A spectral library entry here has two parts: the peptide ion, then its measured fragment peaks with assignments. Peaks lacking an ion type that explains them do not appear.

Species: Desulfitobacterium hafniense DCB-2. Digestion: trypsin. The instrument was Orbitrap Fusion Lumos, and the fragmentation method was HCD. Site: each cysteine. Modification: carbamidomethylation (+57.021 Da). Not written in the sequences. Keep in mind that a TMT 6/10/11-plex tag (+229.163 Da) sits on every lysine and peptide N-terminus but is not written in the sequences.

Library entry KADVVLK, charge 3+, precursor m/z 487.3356
230.172 <32.6> tag ion
294.220 <5.7> b1^2
329.739 <2.8> b2^2
376.279 <22.1> y1
387.253 <100.0> b3^2
436.788 <17.8> b4^2
489.364 <27.8> y2
542.865 <7.5> b6^2
587.433 <2.6> b1
588.433 <17.6> y3
687.503 <24.3> y4
773.499 <15.6> b3
802.530 <5.3> y5
872.569 <9.0> b4
873.569 <12.9> y6
943.641 <2.4> a5
971.638 <7.9> b5
1084.723 <2.9> b6
Confidence in the match: near certain

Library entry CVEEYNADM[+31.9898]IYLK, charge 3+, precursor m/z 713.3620
136.077 <64.1> immonium Y
186.089 <5.3> internal NA
187.073 <5.4> internal AD
230.172 <82.5> tag ion
278.116 <6.0> internal YN
279.067 <12.1> internal DM[+31.9898]
350.105 <5.4> internal ADM[+31.9898]
376.279 <100.0> y1
390.204 <15.6> b1
489.274 <15.2> b2
489.364 <52.5> y2
590.325 <6.4> a3
618.317 <32.6> b3
652.428 <52.4> y3
719.365 <8.8> a4
747.360 <60.7> b4
765.513 <8.8> y4
882.431 <9.5> a5
910.424 <26.6> b5
1024.468 <14.8> b6
1095.505 <5.0> b7
1193.507 <5.8> b8-NH3
1210.532 <16.9> b8
1373.566 <7.6> b9
Confidence in the match: very likely

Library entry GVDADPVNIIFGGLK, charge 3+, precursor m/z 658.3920
120.082 <9.9> immonium F
169.135 <7.2> internal PV-CO
197.130 <4.8> internal PV
200.141 <7.0> internal NI-CO
228.136 <3.0> internal NI
230.172 <19.0> tag ion
262.120 <2.3> internal FGG
287.194 <1.4> b1
311.174 <18.1> internal PVN
358.268 <1.4> a2
376.279 <21.7> y1
386.263 <3.1> b2
424.259 <1.7> internal PVNI
489.364 <5.7> y2
501.291 <9.9> b3
546.386 <12.0> y3
572.329 <9.2> b4
586.381 <4.4> y4-NH3
603.407 <33.4> y4
687.356 <100.0> b5
750.476 <41.0> y5
784.409 <7.2> b6
855.483 <3.8> a7
863.561 <10.6> y6
883.478 <16.2> b7
969.527 <2.9> a8
997.521 <37.1> b8
1082.607 <1.5> a9
1110.606 <6.2> b9
Confidence in the match: near certain